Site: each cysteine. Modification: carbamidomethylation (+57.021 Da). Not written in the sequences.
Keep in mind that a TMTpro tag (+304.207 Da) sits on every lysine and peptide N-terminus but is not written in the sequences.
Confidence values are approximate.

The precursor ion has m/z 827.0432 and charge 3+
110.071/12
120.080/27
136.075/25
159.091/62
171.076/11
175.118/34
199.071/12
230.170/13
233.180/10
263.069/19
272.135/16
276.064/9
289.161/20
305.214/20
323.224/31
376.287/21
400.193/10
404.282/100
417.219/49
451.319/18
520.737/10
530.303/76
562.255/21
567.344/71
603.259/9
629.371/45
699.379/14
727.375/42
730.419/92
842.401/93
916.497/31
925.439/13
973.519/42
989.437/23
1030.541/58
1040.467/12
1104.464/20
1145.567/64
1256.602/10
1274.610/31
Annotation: {"175.118": "y1 +R", "289.161": "y2 +N", "417.219": "y3 +Q", "530.303": "y4 +I", "629.371": "y5 +V", "730.419": "y6 +T", "916.497": "y7 +W", "973.519": "y8 +G", "1030.541": "y9 +G", "1145.567": "y10 +N[+0.9840]", "1274.610": "y11 +E", "404.282": "b1 +V", "567.344": "b2 +Y", "727.375": "b3 +C", "842.401": "b4 +D", "989.437": "b5 +M[+15.9949]", "1104.464": "b6 +N[+0.9840]", "272.135": "y2-NH3", "400.193": "y3-NH3", "1256.602": "y11-H2O", "925.439": "b5-CH4SO", "1040.467": "b6-CH4SO", "376.287": "a1", "699.379": "a3", "263.069": "internal-DM[+15.9949]", "276.064": "internal-CD", "136.075": "Imm-Y", "159.091": "Imm-W", "305.214": "tag ion"}
Match: VYCDM[+15.9949]N[+0.9840]TEN[+0.9840]GGWTVIQNR
P(correct): 99%
Modified residues: oxidation on M5, deamidation on N6 and deamidation on N9
Error: -1.5 ppm
Matched intensity: 87%
Bond coverage: 17 of 17
Species: Homo sapiens

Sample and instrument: The biological material was derived from Homo sapiens. The proteins underwent trypsin digestion. Mass spectrometer: Orbitrap Exploris 480. Fragmentation method: HCD.